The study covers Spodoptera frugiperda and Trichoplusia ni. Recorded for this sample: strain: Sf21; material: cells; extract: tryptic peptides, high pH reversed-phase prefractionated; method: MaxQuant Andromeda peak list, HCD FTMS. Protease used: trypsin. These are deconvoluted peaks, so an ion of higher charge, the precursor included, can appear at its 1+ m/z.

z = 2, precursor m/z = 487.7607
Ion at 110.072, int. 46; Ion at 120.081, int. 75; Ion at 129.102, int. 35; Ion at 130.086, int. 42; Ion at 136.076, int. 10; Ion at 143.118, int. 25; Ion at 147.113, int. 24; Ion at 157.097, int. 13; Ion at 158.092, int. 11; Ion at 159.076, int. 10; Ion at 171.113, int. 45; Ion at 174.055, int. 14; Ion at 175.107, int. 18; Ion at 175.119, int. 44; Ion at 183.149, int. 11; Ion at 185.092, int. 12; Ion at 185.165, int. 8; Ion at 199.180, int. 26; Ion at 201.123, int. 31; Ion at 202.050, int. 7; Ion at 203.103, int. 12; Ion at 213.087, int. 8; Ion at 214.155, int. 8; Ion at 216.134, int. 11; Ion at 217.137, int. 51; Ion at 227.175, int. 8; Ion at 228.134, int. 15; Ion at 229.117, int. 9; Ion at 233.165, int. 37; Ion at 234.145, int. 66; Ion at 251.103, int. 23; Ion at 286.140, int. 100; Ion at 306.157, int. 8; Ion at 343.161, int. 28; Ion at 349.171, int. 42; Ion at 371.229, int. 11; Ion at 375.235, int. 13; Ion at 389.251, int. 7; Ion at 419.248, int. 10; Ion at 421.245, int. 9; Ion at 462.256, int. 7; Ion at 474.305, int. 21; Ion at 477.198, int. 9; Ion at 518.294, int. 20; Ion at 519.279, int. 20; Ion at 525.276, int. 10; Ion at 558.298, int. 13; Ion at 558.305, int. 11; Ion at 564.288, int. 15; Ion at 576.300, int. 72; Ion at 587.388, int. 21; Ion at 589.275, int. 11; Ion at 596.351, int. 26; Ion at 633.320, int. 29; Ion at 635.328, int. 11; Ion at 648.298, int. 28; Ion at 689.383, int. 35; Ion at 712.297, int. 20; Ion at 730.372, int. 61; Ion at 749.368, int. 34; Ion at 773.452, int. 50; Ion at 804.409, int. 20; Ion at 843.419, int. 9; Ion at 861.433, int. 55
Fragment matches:
147.113 y1 +K
234.145 y2 +S
349.171 y3 +D
462.256 y4 +I
519.279 y5 +G
576.300 y6 +G
689.383 y7 +L
804.409 y8 +D
861.433 y9 +G
171.113 b2 +LG
286.140 b3 +D
129.102 y1-H2O
130.086 y1-NH3
216.134 y2-H2O
843.419 y9-H2O
143.118 a2
228.134 internal-LGG
343.161 internal-GDLG
Matches:
- LGDLGGIDSK, confident
Modifications: none; Formula: C41H71N11O16; Calculated mass: 973.5080 Da; Share of listed intensity explained: 41%; Precursor neutral mass: 973.507 Da; Order not fixed by the main ion series: none